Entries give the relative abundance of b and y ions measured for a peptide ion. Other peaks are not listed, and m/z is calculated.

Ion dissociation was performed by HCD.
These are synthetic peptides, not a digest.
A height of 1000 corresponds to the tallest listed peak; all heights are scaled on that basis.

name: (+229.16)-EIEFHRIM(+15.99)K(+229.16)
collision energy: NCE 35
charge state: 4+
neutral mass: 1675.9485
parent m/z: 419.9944
359.213:1000 <b1+>
472.297:780 <b2+>
465.281:680 <y5++>
601.339:560 <b3+>
538.815:320 <y6++>
396.752:240 <y4++>
310.523:190 <y5+++>
359.546:140 <y6+++>
376.276:130 <y1+>
603.337:110 <y7++>
347.861:50 <b6+++>
521.288:50 <b6++>
748.408:50 <b4+>
523.311:30 <y2+>
434.567:20 <b8+++>
636.395:20 <y3+>
440.255:10 <y8+++>
659.879:10 <y8++>

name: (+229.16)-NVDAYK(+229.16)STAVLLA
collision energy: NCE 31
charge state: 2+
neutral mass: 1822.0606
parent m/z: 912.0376
810.972:1000 <b11++>
754.430:860 <b10++>
867.514:570 <b12++>
704.895:500 <b9++>
558.308:170 <b3+>
669.377:160 <b8++>
740.435:100 <y12++>
690.900:70 <y11++>
344.213:60 <b1+>
575.337:50 <b6++>
443.282:40 <b2+>
618.853:40 <b7++>
1265.767:40 <y10+>
203.139:20 <y2+>
415.292:20 <y4+>
629.346:20 <b4+>
792.409:20 <b5+>
1380.794:20 <y11+>
316.223:10 <y3+>
1031.666:10 <y8+>
1507.852:10 <b10+>

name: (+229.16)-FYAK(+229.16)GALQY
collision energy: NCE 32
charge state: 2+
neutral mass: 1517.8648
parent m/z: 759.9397
669.403:1000 <b8++>
605.373:710 <b7++>
548.831:660 <b6++>
377.239:230 <b1+>
484.802:170 <b4++>
540.302:140 <b2+>
1142.641:140 <y8+>
513.313:120 <b5++>
611.339:100 <b3+>
979.577:90 <y7+>
908.540:70 <y6+>
1096.656:60 <b6+>
1209.740:60 <b7+>
310.140:40 <y2+>
968.597:20 <b4+>
1025.618:20 <b5+>
182.081:10 <y1+>
423.224:10 <y3+>